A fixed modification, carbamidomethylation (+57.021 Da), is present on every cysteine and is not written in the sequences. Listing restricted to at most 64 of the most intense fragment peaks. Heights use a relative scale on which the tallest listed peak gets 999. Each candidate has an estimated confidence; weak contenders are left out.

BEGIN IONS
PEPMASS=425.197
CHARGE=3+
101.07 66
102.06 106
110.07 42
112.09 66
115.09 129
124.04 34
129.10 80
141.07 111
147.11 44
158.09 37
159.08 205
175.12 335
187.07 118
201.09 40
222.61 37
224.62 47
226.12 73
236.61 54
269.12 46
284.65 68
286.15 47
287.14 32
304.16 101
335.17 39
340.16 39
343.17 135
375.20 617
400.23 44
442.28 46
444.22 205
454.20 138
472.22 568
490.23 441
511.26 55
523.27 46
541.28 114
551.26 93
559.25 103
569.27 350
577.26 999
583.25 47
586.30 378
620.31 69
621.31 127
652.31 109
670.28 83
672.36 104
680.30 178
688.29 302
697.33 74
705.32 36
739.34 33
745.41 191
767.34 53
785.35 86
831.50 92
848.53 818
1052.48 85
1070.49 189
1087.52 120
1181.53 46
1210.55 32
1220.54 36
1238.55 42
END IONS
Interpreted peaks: y1 +R 175.12 | y2 +E 304.16 | y3 +A 375.20 | y4 +D 490.23 | y5 +S 577.26 | y6 +Q 705.32 | y9 +REP 1087.52 | b2 +GE 187.07 | b3 +R 343.17 | b4 +E 472.22 | b4++ 236.61 | b5 +P 569.27 | b6 +Q 697.33 | y1-NH3 158.09 | y2-H2O 286.15 | y2-NH3 287.14 | y5-H2O 559.25 | y6-NH3 688.29 | y7-NH3 785.35 | y9-NH3 1070.49 | b4-H2O 454.20 | b5-H2O 551.26 | b6-NH3 680.30 | b6-H2O++ 340.16 | b7-NH3 767.34 | a2 159.08 | a4 444.22 | a5 541.28 | internal AE 201.09 | internal PQ 226.12 | internal REPQ 511.26 | immonium Q 101.07 | immonium E 102.06 | immonium R-NH3 112.09
Proposed peptide: GEREPQSDAER
Match confidence: 99%
Mods: none; Calculated mass: 1272.5695 Da; Explained intensity: 67%; Cleavages seen: 9 of 10; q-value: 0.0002; From protein: Macrodomain Ori protein (HWQ14_05850, A0A176XAA0); Position in protein: 66-76; Measured neutral mass: 1272.569 Da; Residues the ladder does not order: G1-E2

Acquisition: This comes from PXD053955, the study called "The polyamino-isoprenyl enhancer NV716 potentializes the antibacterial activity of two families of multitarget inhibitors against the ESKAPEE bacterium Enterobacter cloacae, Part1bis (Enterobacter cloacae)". Taxonomy: Enterobacter cloacae. Conditions of this sample: strain: ATCC 23355; material: cell lysate; extract: streptavidin enrichment of click-labelled proteins. The peptides result from digestion with trypsin. MS used: Q Exactive Plus. Note that fragments of known charge are reported as if singly charged.